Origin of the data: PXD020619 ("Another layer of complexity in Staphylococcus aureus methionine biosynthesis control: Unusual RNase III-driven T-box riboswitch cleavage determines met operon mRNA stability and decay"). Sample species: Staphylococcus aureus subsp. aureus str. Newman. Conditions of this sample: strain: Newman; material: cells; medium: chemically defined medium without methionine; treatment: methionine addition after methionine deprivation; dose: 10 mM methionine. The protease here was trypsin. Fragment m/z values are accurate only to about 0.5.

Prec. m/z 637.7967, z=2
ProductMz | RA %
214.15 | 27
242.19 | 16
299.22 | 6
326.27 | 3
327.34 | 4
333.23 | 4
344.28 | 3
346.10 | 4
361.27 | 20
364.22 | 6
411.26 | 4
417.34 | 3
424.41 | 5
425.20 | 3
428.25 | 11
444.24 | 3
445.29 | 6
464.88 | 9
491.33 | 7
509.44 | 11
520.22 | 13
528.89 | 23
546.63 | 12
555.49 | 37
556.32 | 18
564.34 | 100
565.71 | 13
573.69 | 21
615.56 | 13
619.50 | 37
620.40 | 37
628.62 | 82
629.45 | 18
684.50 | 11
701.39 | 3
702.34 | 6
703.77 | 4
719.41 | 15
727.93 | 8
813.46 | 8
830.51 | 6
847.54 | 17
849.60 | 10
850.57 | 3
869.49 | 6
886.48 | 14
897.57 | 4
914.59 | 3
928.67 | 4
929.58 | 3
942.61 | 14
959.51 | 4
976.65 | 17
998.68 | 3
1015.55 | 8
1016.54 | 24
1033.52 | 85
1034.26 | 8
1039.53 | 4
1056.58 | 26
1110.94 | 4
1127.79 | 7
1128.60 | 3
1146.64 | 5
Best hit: [+57.0215]-AIGEQKEENAE
Estimated probability: 80%
Interpreted peaks:
a2+ 214.15
b2+ 242.19
b3+ 299.22
y3+ 333.23
b4-NH3+ 411.26
y7++ 424.41
b4+ 428.25
y4-H2O+ 444.24
y4-NH3+ 445.29
b9++ 528.89
b10-H2O++ 555.49
b10++ 564.34
precursor-H2O++ 628.62
b6+ 684.50
y6-H2O+ 701.39
y6-NH3+ 702.34
y6+ 719.41
b7+ 813.46
y7-NH3+ 830.51
y7+ 847.54
a8+ 914.59
b8+ 942.61
y8-NH3+ 959.51
y8+ 976.65
y9-H2O+ 1015.55
y9-NH3+ 1016.54
y9+ 1033.52
b9-NH3+ 1039.53
b9+ 1056.58
y10+ 1146.64